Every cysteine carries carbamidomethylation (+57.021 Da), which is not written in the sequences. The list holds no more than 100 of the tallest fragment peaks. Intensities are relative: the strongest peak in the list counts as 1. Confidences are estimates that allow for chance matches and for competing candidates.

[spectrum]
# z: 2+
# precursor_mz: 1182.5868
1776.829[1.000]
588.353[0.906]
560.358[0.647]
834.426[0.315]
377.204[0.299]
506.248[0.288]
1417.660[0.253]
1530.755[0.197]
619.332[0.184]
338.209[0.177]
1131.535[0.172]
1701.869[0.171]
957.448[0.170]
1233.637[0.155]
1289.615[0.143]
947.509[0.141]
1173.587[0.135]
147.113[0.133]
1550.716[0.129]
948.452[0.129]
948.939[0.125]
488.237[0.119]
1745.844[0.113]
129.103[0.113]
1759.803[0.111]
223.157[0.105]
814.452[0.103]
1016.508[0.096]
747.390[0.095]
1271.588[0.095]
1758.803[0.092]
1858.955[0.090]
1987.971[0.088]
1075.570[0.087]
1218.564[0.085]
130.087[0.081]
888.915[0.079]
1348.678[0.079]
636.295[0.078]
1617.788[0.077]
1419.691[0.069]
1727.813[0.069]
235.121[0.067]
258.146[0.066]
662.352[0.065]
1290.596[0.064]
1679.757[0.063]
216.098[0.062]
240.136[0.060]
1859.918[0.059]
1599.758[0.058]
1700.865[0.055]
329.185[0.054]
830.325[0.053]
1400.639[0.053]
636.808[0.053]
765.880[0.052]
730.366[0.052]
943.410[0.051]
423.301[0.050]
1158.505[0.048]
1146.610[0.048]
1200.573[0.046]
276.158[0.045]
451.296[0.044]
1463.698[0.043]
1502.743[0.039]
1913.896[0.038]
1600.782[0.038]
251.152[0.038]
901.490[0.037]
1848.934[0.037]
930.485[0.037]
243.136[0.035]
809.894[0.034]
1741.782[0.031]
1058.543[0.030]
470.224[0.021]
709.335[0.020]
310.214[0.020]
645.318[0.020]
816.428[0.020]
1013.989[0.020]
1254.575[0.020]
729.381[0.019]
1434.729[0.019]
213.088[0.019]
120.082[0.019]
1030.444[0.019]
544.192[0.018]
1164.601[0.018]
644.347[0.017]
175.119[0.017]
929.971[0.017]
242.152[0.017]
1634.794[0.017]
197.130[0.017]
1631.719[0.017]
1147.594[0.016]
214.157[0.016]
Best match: [Gln->pyro-Glu]-QLLLHPESDDSAQLSQIETEK
Chance of being right: 99%
Calculated mass: 2363.1492 Da; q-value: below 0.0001; Measured neutral mass: 2363.159 Da
Fragment assignments:
  129.103 y1-18
  130.087 y1-17
  147.113 y1
  197.130 a2
  214.157 int. QL-28
  216.098 int. SQ
  223.157 int. LH-28
  235.121 int. HP
  242.152 int. QL
  243.136 int. IE
  251.152 int. LH
  258.146 y2-18
  276.158 y2
  310.214 a3
  329.185 int. QLS
  338.209 b3
  377.204 y3
  423.301 a4
  451.296 b4
  488.237 y4-18
  506.248 y4
  544.192 int. PESDD
  560.358 a5
  588.353 b5
  619.332 y5
  636.295 b12-18(2+)
  645.318 b12(2+)
  709.335 b13(2+)
  729.381 y6-18
  730.366 y6-17
  747.390 y6
  765.880 b14(2+)
  814.452 b7
  816.428 y7-18
  834.426 y7
  888.915 y16(2+)
  901.490 b8
  929.971 b17(2+)
  930.485 y8-17
  947.509 y8
  948.452 y17-18(2+)
  948.939 y17-17(2+)
  957.448 y17(2+)
  1013.989 y18(2+)
  1016.508 b9
  1058.543 y9-17
  1075.570 y9
  1131.535 b10
  1146.610 y10
  1173.587 prec-18(2+)
  1200.573 b11-18
  1218.564 b11
  1233.637 y11
  1271.588 b12-18
  1289.615 b12
  1348.678 y12
  1400.639 b13-17
  1417.660 b13
  1463.698 y13
  1530.755 b14
  1550.716 y14
  1599.758 b15-18
  1600.782 b15-17
  1617.788 b15
  1679.757 y15
  1727.813 b16-18
  1745.844 b16
  1758.803 y16-18
  1759.803 y16-17
  1776.829 y16
  1858.955 b17
  1913.896 y17
  1987.971 b18

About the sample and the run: Organism of origin: Arabidopsis thaliana. Experimental condition: strain: Col-0; genotype: wild type; material: seedlings (cotyledons); treatment: none (no lincomycin); time: 6 days after sowing; extract: soluble protein fraction. Protease for the digest: trypsin. Acquired on Q Exactive.